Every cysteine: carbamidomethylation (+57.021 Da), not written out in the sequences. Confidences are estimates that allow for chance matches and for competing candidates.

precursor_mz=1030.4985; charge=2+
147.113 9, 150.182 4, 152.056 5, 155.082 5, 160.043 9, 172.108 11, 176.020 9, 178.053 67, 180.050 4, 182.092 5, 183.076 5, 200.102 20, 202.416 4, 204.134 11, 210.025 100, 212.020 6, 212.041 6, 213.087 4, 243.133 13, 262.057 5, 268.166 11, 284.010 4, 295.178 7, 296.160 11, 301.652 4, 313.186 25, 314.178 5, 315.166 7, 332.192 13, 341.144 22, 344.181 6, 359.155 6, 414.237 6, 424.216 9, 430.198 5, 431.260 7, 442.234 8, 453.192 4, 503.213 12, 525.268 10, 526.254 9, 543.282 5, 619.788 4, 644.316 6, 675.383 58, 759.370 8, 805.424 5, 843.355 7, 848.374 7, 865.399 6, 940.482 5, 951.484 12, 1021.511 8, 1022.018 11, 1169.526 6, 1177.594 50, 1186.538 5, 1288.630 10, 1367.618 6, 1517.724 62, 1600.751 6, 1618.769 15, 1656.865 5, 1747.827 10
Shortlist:
1. QAIETPDQPEFEPFVQGK: 99%
Mods: none | Elemental formula: C93H138N22O31 | Calculated monoisotopic mass: 2058.9898 Da | Intensity explained: 62% | Cleavages seen: 11 of 17 | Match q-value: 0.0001 | Observed mass: 2058.982 Da | Stretches of unproven order: Q1-A2, P6-Q8, P9-E10, F11-E12, P13-F14
Annotation:
147.11: y1
172.11: a2
182.09: b2-H2O
183.08: b2-NH3
200.10: b2
204.13: y2
213.09: internal PD
243.13: internal IE
295.18: b3-H2O
296.16: b3-NH3
313.19: b3
315.17: y3-NH3
332.19: y3
341.14: internal PDQ
344.18: internal IET
414.24: y4-NH3
424.22: b4-H2O
431.26: y4
442.23: b4
503.21: internal PEFE
525.27: b5-H2O
526.25: b5-NH3
543.28: b5
644.32: y11-H2O++
675.38: y6
759.37: y13++
865.40: b8-H2O
951.48: y8
1021.51: parent-H2O++
1022.02: parent-H2O++ isotope
1177.59: y10
1288.63: y11-NH3
1367.62: b12-H2O
1517.72: y13
1600.75: y14-H2O
1618.77: y14
1747.83: y15

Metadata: The sample was prepared from Drosophila melanogaster. Conditions of this sample: material: whole adult flies; extract: anti-GFP immunoprecipitate. Proteins were proteolysed with trypsin. The experiment used Q Exactive as its mass spectrometer.